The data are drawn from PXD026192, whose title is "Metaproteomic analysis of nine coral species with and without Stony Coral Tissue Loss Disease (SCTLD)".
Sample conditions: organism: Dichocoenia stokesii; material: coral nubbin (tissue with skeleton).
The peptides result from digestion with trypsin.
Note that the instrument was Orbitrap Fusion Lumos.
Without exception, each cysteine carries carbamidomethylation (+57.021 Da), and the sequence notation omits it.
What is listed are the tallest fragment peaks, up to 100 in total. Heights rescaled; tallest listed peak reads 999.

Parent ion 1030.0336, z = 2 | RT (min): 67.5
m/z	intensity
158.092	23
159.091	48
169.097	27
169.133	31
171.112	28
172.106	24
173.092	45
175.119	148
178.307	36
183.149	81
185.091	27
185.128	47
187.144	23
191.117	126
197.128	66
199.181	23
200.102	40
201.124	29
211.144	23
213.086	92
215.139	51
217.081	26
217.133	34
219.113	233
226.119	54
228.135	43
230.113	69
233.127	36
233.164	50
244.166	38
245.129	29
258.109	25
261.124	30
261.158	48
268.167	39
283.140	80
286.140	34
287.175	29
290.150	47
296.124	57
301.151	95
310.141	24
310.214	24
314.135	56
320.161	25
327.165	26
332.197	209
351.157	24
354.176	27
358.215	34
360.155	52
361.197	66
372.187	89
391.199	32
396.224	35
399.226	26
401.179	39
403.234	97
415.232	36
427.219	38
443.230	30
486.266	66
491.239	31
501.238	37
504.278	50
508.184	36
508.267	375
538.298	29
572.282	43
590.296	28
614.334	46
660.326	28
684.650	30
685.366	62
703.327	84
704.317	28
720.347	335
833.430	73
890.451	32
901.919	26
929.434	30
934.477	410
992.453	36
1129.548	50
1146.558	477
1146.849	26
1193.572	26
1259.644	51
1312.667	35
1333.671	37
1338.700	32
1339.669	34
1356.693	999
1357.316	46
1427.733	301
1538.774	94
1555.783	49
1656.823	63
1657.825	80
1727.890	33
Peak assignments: 158.09 y(1)-NH3, 159.09 W immonium, 169.10 internal AP, 172.11 internal QA-CO, 173.09 internal AT, 175.12 y(1), 183.15 internal PI-CO, 185.09 internal PD-CO, 185.13 internal IA, 187.14 internal TI-CO, 191.12 a(2), 197.13 internal TI-H2O, 200.10 internal QA, 211.14 internal PI, 213.09 internal PD, 215.14 internal TI, 217.08 internal DT, 219.11 b(2), 230.11 internal TQ, 233.16 internal FI-CO, 261.16 internal FI, 283.14 internal ATQ-H2O, 296.12 internal PDT-H2O, 301.15 internal ATQ, 314.14 internal PDT, 332.20 b(3), 360.16 internal PDF, 361.20 y(2), 372.19 internal ATQA, 403.23 b(4), 427.22 internal IPDT, 486.27 b(5)-H2O, 491.24 y(3)-NH3, 504.28 b(5), 508.27 y(3), 614.33 b(6)-H2O, 685.37 b(7)-H2O, 720.35 y(5), 833.43 y(6), 934.48 y(7), 1146.56 y(9), 1259.64 y(10), 1339.67 y(11)-NH3, 1356.69 y(11), 1427.73 y(12), 1538.77 y(13)-NH3, 1555.78 y(13), 1656.82 y(14), 1657.83 y(14) iso1
Possible peptides: {"AFIATQAPIPDTIPDFWR": "99%"}
Precursor mass error: -2.3 ppm
Matched intensity: 77%
Backbone bonds with an ion: 14 of 17
Precursor neutral mass: 2058.053 Da
Residues whose order the peaks leave open: A1-F2, P10-D11, P14-D15